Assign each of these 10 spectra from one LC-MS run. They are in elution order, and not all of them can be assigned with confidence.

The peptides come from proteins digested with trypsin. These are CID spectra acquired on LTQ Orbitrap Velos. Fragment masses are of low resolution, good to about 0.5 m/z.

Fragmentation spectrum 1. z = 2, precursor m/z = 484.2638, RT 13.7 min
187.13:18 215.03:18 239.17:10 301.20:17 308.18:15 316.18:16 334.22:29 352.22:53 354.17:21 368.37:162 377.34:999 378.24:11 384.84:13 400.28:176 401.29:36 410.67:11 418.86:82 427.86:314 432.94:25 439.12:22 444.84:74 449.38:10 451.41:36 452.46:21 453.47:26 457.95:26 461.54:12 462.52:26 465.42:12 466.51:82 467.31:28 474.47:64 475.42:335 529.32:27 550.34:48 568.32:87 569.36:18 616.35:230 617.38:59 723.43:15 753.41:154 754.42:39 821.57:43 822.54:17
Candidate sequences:
* ITHSEPGVK (prob. 95%)
Explained intensity: 83%
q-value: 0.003
Peak identities:
187.13 18 unassigned
215.03 18 unassigned
239.17 10 unassigned
301.20 17 unassigned
308.18 15 unassigned
316.18 16 unassigned
334.22 29 b3-18
352.22 53 b3
354.17 21 unassigned
368.37 162 y7-18^2
377.34 999 y7^2
378.24 11 unassigned
384.84 13 unassigned
400.28 176 y4
401.29 36 y4 M+1
410.67 11 unassigned
418.86 82 y8-18^2
427.86 314 y8^2
432.94 25 unassigned
439.12 22 b4
444.84 74 unassigned
449.38 10 unassigned
451.41 36 unassigned
452.46 21 unassigned
453.47 26 unassigned
457.95 26 unassigned
461.54 12 unassigned
462.52 26 unassigned
465.42 12 unassigned
466.51 82 unassigned
467.31 28 unassigned
474.47 64 unassigned
475.42 335 prec-18^2
529.32 27 y5
550.34 48 b5-18
568.32 87 b5
569.36 18 b5 M+1
616.35 230 y6
617.38 59 y6 M+1
723.43 15 unassigned
753.41 154 y7
754.42 39 y7 M+1
821.57 43 b8
822.54 17 b8 M+1

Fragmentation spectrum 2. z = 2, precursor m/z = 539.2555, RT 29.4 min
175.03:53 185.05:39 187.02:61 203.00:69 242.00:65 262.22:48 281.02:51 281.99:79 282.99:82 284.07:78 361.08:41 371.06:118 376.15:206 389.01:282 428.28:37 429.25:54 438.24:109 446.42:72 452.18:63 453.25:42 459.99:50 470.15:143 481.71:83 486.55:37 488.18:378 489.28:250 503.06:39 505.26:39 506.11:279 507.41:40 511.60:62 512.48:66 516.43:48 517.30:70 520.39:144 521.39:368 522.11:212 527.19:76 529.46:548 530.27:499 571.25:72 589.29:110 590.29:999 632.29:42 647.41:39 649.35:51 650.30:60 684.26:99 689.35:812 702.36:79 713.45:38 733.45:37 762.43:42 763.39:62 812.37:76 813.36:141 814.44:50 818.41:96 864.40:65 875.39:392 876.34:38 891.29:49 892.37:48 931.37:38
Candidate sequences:
* DSGEVTLNDK (prob. 99%)
Explained intensity: 54%
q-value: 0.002
Peak identities:
175.03 53 a2
185.05 39 b2-18
187.02 61 unassigned
203.00 69 b2
242.00 65 b3-18
262.22 48 y2
281.02 51 unassigned
281.99 79 unassigned
282.99 82 unassigned
284.07 78 unassigned
361.08 41 a4
371.06 118 b4-18
376.15 206 y3
389.01 282 b4
428.28 37 unassigned
429.25 54 unassigned
438.24 109 y8^2
446.42 72 unassigned
452.18 63 unassigned
453.25 42 unassigned
459.99 50 unassigned
470.15 143 b5-18
481.71 83 y9^2
486.55 37 unassigned
488.18 378 b5
489.28 250 y4
503.06 39 unassigned
505.26 39 unassigned
506.11 279 unassigned
507.41 40 unassigned
511.60 62 unassigned
512.48 66 unassigned
516.43 48 unassigned
517.30 70 unassigned
520.39 144 unassigned
521.39 368 unassigned
522.11 212 unassigned
527.19 76 unassigned
529.46 548 unassigned
530.27 499 unassigned
571.25 72 b6-18
589.29 110 b6
590.29 999 y5
632.29 42 unassigned
647.41 39 unassigned
649.35 51 unassigned
650.30 60 unassigned
684.26 99 b7-18
689.35 812 y6
702.36 79 b7
713.45 38 unassigned
733.45 37 unassigned
762.43 42 unassigned
763.39 62 unassigned
812.37 76 unassigned
813.36 141 unassigned
814.44 50 unassigned
818.41 96 y7
864.40 65 unassigned
875.39 392 y8
876.34 38 y8 M+1
891.29 49 unassigned
892.37 48 unassigned
931.37 38 b9

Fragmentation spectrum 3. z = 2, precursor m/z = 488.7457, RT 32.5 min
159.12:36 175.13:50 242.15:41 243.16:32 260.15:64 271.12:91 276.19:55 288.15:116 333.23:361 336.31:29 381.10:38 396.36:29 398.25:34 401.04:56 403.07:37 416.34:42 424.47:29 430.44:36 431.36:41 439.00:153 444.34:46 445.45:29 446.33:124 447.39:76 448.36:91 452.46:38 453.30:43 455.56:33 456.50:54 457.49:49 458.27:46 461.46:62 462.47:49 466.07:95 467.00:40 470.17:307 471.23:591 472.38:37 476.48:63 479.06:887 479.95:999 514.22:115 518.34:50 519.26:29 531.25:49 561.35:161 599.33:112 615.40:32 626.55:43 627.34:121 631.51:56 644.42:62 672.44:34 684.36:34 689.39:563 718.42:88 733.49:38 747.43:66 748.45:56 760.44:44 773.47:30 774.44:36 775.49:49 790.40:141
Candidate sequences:
* WTQDLGTR (prob. 98%)
Explained intensity: 45%
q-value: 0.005
Peak identities:
159.12 36 unassigned
175.13 50 y1
242.15 41 unassigned
243.16 32 unassigned
260.15 64 a2
271.12 91 b2-17
276.19 55 y2
288.15 116 b2
333.23 361 y3
336.31 29 unassigned
381.10 38 unassigned
396.36 29 unassigned
398.25 34 b3-18
401.04 56 unassigned
403.07 37 unassigned
416.34 42 b3
424.47 29 unassigned
430.44 36 unassigned
431.36 41 unassigned
439.00 153 unassigned
444.34 46 unassigned
445.45 29 unassigned
446.33 124 y4
447.39 76 unassigned
448.36 91 unassigned
452.46 38 unassigned
453.30 43 unassigned
455.56 33 unassigned
456.50 54 unassigned
457.49 49 unassigned
458.27 46 unassigned
461.46 62 unassigned
462.47 49 unassigned
466.07 95 unassigned
467.00 40 unassigned
470.17 307 unassigned
471.23 591 unassigned
472.38 37 unassigned
476.48 63 unassigned
479.06 887 unassigned
479.95 999 prec-18^2
514.22 115 b4-17
518.34 50 unassigned
519.26 29 unassigned
531.25 49 b4
561.35 161 y5
599.33 112 unassigned
615.40 32 unassigned
626.55 43 unassigned
627.34 121 b5-17
631.51 56 unassigned
644.42 62 b5
672.44 34 unassigned
684.36 34 b6-17
689.39 563 y6
718.42 88 unassigned
733.49 38 unassigned
747.43 66 unassigned
748.45 56 unassigned
760.44 44 unassigned
773.47 30 unassigned
774.44 36 a7
775.49 49 unassigned
790.40 141 y7

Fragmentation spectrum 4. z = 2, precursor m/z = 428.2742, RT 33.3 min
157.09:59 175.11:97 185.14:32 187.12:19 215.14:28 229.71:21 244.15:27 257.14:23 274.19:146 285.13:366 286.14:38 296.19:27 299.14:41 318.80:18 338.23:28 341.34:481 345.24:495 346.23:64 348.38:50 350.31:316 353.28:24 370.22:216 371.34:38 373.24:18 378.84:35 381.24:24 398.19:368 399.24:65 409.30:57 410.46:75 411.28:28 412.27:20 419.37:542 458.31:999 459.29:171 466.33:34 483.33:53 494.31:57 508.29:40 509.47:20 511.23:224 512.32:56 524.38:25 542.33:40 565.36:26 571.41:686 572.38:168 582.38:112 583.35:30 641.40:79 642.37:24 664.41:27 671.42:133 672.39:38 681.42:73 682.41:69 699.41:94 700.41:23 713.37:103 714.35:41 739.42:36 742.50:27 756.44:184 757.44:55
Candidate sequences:
* VGQIIAVR (prob. 98%)
Explained intensity: 72%
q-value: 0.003
Peak identities:
157.09 59 unassigned
175.11 97 y1
185.14 32 unassigned
187.12 19 unassigned
215.14 28 unassigned
229.71 21 unassigned
244.15 27 unassigned
257.14 23 unassigned
274.19 146 y2
285.13 366 b3
286.14 38 unassigned
296.19 27 unassigned
299.14 41 unassigned
318.80 18 unassigned
338.23 28 unassigned
341.34 481 unassigned
345.24 495 y3
346.23 64 unassigned
348.38 50 unassigned
350.31 316 y6^2
353.28 24 unassigned
370.22 216 unassigned
371.34 38 unassigned
373.24 18 unassigned
378.84 35 unassigned
381.24 24 b4-17
398.19 368 b4
399.24 65 b4 M+1
409.30 57 unassigned
410.46 75 unassigned
411.28 28 unassigned
412.27 20 unassigned
419.37 542 prec-18^2
458.31 999 y4
459.29 171 y4 M+1
466.33 34 unassigned
483.33 53 a5
494.31 57 b5-17
508.29 40 unassigned
509.47 20 unassigned
511.23 224 b5
512.32 56 b5 M+1
524.38 25 unassigned
542.33 40 unassigned
565.36 26 b6-17
571.41 686 y5
572.38 168 y5 M+1
582.38 112 b6
583.35 30 b6 M+1
641.40 79 unassigned
642.37 24 unassigned
664.41 27 b7-17
671.42 133 unassigned
672.39 38 unassigned
681.42 73 b7
682.41 69 unassigned
699.41 94 y6
700.41 23 y6 M+1
713.37 103 unassigned
714.35 41 unassigned
739.42 36 y7-17
742.50 27 unassigned
756.44 184 y7
757.44 55 y7 M+1

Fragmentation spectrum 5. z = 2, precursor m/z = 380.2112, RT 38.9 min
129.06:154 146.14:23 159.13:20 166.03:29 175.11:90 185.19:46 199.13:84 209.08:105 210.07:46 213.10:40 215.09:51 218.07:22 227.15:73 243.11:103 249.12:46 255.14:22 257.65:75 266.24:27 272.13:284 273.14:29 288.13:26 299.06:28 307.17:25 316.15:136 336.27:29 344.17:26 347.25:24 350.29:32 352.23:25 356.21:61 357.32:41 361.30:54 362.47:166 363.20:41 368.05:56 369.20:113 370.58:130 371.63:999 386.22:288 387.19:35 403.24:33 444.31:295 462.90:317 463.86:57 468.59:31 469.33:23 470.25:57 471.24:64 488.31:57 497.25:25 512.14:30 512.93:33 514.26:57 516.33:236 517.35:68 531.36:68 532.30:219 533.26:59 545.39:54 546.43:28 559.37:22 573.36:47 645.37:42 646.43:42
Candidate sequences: no reliable match

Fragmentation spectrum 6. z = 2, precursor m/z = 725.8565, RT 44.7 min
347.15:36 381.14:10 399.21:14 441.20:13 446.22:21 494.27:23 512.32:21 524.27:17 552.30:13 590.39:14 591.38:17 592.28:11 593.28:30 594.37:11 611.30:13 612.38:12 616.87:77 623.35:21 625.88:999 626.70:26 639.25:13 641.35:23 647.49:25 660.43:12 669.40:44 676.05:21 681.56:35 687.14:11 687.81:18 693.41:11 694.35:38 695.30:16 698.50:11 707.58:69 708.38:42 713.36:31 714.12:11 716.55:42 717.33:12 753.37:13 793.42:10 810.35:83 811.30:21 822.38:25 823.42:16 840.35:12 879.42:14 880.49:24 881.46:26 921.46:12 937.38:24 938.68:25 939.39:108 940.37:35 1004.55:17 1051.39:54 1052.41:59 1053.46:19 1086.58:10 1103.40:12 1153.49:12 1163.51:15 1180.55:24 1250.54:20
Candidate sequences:
* LSPTIEGNDFETK (prob. 99%)
Explained intensity: 57%
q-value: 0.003
Peak identities:
347.15 36 unassigned
381.14 10 unassigned
399.21 14 unassigned
441.20 13 unassigned
446.22 21 unassigned
494.27 23 b5-18
512.32 21 b5
524.27 17 unassigned
552.30 13 unassigned
590.39 14 unassigned
591.38 17 unassigned
592.28 11 unassigned
593.28 30 unassigned
594.37 11 unassigned
611.30 13 unassigned
612.38 12 unassigned
616.87 77 unassigned
623.35 21 b6-18
625.88 999 y11^2
626.70 26 unassigned
639.25 13 unassigned
641.35 23 b6
647.49 25 unassigned
660.43 12 unassigned
669.40 44 y12^2
676.05 21 unassigned
681.56 35 unassigned
687.14 11 unassigned
687.81 18 unassigned
693.41 11 unassigned
694.35 38 unassigned
695.30 16 unassigned
698.50 11 unassigned
707.58 69 unassigned
708.38 42 unassigned
713.36 31 unassigned
714.12 11 unassigned
716.55 42 unassigned
717.33 12 unassigned
753.37 13 unassigned
793.42 10 unassigned
810.35 83 y7
811.30 21 y7 M+1
822.38 25 unassigned
823.42 16 unassigned
840.35 12 unassigned
879.42 14 unassigned
880.49 24 unassigned
881.46 26 unassigned
921.46 12 unassigned
937.38 24 unassigned
938.68 25 unassigned
939.39 108 y8
940.37 35 y8 M+1
1004.55 17 unassigned
1051.39 54 unassigned
1052.41 59 y9
1053.46 19 y9 M+1
1086.58 10 unassigned
1103.40 12 unassigned
1153.49 12 unassigned
1163.51 15 unassigned
1180.55 24 unassigned
1250.54 20 y11

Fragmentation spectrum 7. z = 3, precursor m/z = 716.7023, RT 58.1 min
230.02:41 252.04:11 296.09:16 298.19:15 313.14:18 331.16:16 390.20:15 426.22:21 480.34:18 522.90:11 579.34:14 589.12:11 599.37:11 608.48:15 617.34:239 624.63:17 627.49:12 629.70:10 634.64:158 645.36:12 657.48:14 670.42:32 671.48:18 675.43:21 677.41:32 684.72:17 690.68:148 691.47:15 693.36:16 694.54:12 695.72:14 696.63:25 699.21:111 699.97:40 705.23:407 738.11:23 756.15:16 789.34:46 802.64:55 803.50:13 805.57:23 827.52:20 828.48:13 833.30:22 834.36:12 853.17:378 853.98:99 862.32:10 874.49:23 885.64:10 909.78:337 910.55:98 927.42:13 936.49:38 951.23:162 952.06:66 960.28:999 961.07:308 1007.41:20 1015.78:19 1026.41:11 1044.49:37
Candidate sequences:
* TQTITENIYASVTHNISQK (prob. 90%)
Explained intensity: 46%
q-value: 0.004
Peak identities:
230.02 41 b2
252.04 11 unassigned
296.09 16 unassigned
298.19 15 unassigned
313.14 18 unassigned
331.16 16 unassigned
390.20 15 unassigned
426.22 21 b4-18
480.34 18 unassigned
522.90 11 unassigned
579.34 14 unassigned
589.12 11 unassigned
599.37 11 unassigned
608.48 15 unassigned
617.34 239 unassigned
624.63 17 unassigned
627.49 12 unassigned
629.70 10 unassigned
634.64 158 unassigned
645.36 12 unassigned
657.48 14 unassigned
670.42 32 unassigned
671.48 18 unassigned
675.43 21 unassigned
677.41 32 unassigned
684.72 17 unassigned
690.68 148 unassigned
691.47 15 unassigned
693.36 16 unassigned
694.54 12 unassigned
695.72 14 unassigned
696.63 25 unassigned
699.21 111 unassigned
699.97 40 unassigned
705.23 407 unassigned
738.11 23 y13^2
756.15 16 unassigned
789.34 46 unassigned
802.64 55 y14^2
803.50 13 unassigned
805.57 23 unassigned
827.52 20 y7
828.48 13 y7 M+1
833.30 22 unassigned
834.36 12 unassigned
853.17 378 y15^2
853.98 99 unassigned
862.32 10 unassigned
874.49 23 unassigned
885.64 10 unassigned
909.78 337 y16^2
910.55 98 unassigned
927.42 13 unassigned
936.49 38 unassigned
951.23 162 y17-18^2
952.06 66 unassigned
960.28 999 y17^2
961.07 308 unassigned
1007.41 20 unassigned
1015.78 19 unassigned
1026.41 11 unassigned
1044.49 37 unassigned

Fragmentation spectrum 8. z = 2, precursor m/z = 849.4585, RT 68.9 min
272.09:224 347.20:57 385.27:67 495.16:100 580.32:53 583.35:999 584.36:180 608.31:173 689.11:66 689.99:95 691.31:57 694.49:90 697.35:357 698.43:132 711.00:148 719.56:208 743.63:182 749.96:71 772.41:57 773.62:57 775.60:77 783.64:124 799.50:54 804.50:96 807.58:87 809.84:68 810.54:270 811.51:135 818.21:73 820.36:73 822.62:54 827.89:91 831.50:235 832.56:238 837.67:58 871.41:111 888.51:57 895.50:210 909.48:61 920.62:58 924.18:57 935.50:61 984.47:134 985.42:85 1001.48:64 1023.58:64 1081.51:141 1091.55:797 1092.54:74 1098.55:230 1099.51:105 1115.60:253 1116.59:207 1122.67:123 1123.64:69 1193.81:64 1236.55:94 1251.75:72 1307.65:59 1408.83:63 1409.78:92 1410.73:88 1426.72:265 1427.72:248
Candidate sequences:
* FLWNNNVLNPTLPR (prob. 99%)
Explained intensity: 53%
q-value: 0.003
Peak identities:
272.09 224 y2
347.20 57 unassigned
385.27 67 y3
495.16 100 unassigned
580.32 53 unassigned
583.35 999 y5
584.36 180 y5 M+1
608.31 173 unassigned
689.11 66 unassigned
689.99 95 unassigned
691.31 57 unassigned
694.49 90 unassigned
697.35 357 y6
698.43 132 y6 M+1
711.00 148 unassigned
719.56 208 y12^2
743.63 182 unassigned
749.96 71 unassigned
772.41 57 b6-17
773.62 57 unassigned
775.60 77 unassigned
783.64 124 unassigned
799.50 54 unassigned
804.50 96 unassigned
807.58 87 unassigned
809.84 68 unassigned
810.54 270 y7
811.51 135 y7 M+1
818.21 73 unassigned
820.36 73 unassigned
822.62 54 unassigned
827.89 91 unassigned
831.50 235 unassigned
832.56 238 unassigned
837.67 58 unassigned
871.41 111 b7-17
888.51 57 b7
895.50 210 unassigned
909.48 61 y8
920.62 58 unassigned
924.18 57 unassigned
935.50 61 unassigned
984.47 134 b8-17
985.42 85 b8-17 M+1
1001.48 64 b8
1023.58 64 y9
1081.51 141 unassigned
1091.55 797 unassigned
1092.54 74 unassigned
1098.55 230 b9-17
1099.51 105 b9-17 M+1
1115.60 253 b9
1116.59 207 b9 M+1
1122.67 123 unassigned
1123.64 69 unassigned
1193.81 64 unassigned
1236.55 94 unassigned
1251.75 72 y11
1307.65 59 unassigned
1408.83 63 b12-18
1409.78 92 b12-17
1410.73 88 b12-17 M+1
1426.72 265 b12
1427.72 248 b12 M+1

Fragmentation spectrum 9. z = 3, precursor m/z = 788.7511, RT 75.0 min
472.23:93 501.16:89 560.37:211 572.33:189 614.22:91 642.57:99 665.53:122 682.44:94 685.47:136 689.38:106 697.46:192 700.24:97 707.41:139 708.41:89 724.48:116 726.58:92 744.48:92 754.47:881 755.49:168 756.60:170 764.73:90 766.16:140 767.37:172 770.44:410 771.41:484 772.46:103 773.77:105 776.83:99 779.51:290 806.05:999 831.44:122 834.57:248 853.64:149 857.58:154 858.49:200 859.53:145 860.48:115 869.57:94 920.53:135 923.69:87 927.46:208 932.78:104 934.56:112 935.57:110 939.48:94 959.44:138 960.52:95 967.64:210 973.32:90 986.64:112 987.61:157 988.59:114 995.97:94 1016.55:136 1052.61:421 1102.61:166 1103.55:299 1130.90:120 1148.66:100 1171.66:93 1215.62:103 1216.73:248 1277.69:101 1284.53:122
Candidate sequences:
* SQGEVTNDQPDILNVGPLLINK (prob. 90%)
Explained intensity: 39%
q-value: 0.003
Peak identities:
472.23 93 unassigned
501.16 89 b5
560.37 211 unassigned
572.33 189 unassigned
614.22 91 unassigned
642.57 99 unassigned
665.53 122 unassigned
682.44 94 unassigned
685.47 136 unassigned
689.38 106 unassigned
697.46 192 y6
700.24 97 unassigned
707.41 139 unassigned
708.41 89 unassigned
724.48 116 unassigned
726.58 92 unassigned
744.48 92 unassigned
754.47 881 y7
755.49 168 y7 M+1
756.60 170 b14^2
764.73 90 unassigned
766.16 140 unassigned
767.37 172 unassigned
770.44 410 unassigned
771.41 484 unassigned
772.46 103 unassigned
773.77 105 unassigned
776.83 99 unassigned
779.51 290 unassigned
806.05 999 b15^2
831.44 122 b8
834.57 248 b16^2
853.64 149 y8
857.58 154 unassigned
858.49 200 unassigned
859.53 145 unassigned
860.48 115 unassigned
869.57 94 unassigned
920.53 135 unassigned
923.69 87 unassigned
927.46 208 unassigned
932.78 104 y17^2
934.56 112 unassigned
935.57 110 unassigned
939.48 94 b18^2
959.44 138 b9
960.52 95 b9 M+1
967.64 210 y9
973.32 90 unassigned
986.64 112 unassigned
987.61 157 unassigned
988.59 114 unassigned
995.97 94 b19^2
1016.55 136 unassigned
1052.61 421 b20^2
1102.61 166 unassigned
1103.55 299 unassigned
1130.90 120 unassigned
1148.66 100 unassigned
1171.66 93 unassigned
1215.62 103 unassigned
1216.73 248 unassigned
1277.69 101 unassigned
1284.53 122 b12

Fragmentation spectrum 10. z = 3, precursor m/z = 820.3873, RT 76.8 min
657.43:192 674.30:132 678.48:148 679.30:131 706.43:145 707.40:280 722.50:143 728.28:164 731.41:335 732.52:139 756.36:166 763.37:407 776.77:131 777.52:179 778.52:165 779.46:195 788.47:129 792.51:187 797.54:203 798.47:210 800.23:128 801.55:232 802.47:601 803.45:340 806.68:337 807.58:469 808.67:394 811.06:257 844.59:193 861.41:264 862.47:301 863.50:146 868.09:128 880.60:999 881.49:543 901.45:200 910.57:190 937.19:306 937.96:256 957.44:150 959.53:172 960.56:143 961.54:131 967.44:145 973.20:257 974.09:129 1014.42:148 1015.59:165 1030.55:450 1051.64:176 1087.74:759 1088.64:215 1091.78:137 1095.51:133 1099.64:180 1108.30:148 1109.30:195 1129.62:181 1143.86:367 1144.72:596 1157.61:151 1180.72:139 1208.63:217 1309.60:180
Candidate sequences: no peptide assigned